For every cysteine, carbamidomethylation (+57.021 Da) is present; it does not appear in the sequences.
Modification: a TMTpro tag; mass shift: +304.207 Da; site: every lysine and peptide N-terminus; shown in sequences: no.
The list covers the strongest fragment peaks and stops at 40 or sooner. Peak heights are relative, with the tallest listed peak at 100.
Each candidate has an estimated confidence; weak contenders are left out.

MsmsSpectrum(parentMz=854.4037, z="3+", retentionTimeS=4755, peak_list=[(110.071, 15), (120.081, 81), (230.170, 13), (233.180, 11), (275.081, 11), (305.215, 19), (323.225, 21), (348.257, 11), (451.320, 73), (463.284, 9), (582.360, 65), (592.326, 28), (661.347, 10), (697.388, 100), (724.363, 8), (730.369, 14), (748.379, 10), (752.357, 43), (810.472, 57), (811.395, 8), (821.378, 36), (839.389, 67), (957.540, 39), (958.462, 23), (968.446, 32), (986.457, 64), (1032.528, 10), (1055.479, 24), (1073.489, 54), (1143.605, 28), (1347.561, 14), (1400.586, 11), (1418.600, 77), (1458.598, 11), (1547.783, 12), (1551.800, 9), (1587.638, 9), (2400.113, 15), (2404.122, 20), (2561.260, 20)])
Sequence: GTECSFSCNAGEFLDMK
Reliability: 0.99
Runners-up: nothing close
Modifications: only the fixed ones | Precursor error: -0.0 ppm | Share of listed intensity explained: 84% | Bonds covered: 13 of 16 | Observed mass: 2560.189 Da | Order not fixed by the main ion series: G1-T2, C8-N9, G11-E12
Fragment ions:
697.39 y3
120.08 immonium F
1418.60 b10
451.32 y1
839.39 b5
582.36 y2
986.46 b6
810.47 y4
1073.49 b7
752.36 b4
957.54 y5
821.38 b5-H2O
968.45 b6-H2O
592.33 b3
1143.61 y7
1055.48 b7-H2O
958.46 a6
305.22 cleaved tag
1347.56 b9
275.08 int CN
1458.60 b11-NH3
1400.59 b10-H2O
1587.64 b12-NH3
463.28 b2
811.40 a5
724.36 a4

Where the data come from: Material from Rattus norvegicus was analysed. Recorded for this sample: material: hippocampus; time: aged (70 weeks old at start); tmt mix: ethanol gavage and water gavage rats; fraction: 21. The enzyme used for digestion was trypsin. The data come from Q Exactive HF.